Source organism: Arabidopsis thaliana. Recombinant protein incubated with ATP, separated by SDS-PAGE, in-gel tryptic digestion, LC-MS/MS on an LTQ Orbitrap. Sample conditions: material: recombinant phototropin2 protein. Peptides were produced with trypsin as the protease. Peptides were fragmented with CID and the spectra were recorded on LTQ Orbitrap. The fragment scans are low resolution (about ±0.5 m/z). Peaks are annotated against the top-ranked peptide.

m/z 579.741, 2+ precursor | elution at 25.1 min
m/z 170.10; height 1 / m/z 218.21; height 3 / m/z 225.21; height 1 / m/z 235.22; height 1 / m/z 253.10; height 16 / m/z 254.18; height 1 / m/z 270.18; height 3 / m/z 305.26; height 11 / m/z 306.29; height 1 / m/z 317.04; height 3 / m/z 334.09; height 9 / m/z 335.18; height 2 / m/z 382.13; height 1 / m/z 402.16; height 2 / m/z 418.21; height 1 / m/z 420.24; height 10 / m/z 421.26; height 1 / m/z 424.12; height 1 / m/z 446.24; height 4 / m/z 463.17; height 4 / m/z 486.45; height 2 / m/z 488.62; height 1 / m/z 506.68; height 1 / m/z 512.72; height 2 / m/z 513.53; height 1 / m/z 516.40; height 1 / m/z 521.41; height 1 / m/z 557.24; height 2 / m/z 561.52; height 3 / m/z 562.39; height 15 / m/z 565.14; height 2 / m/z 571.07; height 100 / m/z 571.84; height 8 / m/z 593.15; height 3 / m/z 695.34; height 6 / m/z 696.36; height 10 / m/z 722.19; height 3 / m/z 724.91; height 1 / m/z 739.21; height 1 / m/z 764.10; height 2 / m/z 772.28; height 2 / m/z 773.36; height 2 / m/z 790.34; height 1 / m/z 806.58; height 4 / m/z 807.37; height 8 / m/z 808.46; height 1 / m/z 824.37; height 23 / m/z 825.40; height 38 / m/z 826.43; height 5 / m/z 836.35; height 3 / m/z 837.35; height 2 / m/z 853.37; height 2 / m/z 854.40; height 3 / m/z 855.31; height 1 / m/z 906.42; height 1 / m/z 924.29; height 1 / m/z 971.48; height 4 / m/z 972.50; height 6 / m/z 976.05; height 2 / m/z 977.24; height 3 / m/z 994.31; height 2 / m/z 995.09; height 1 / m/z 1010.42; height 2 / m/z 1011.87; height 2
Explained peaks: 218.21 y2, 305.26 y3, 334.09 b2, 402.16 y4-H2O, 420.24 y4, 421.26 y4 M+1, 463.17 b3, 571.07 parent-H2O²⁺, 696.36 y6, 722.19 b5-NH3, 807.37 y7-H2O, 825.40 y7, 836.35 b6-H2O, 854.40 b6, 855.31 b6 M+1, 972.50 y8
Match: WM[Oxidation]EFQ[Deamidated]DSAK
Conf.: 0.98
Modified residues: oxidation on M2 and deamidation on Q5; Chemical formula: C51H71N11O18S; Theoretical neutral mass: 1157.4699 Da; Backbone bonds with an ion: 6 of 8; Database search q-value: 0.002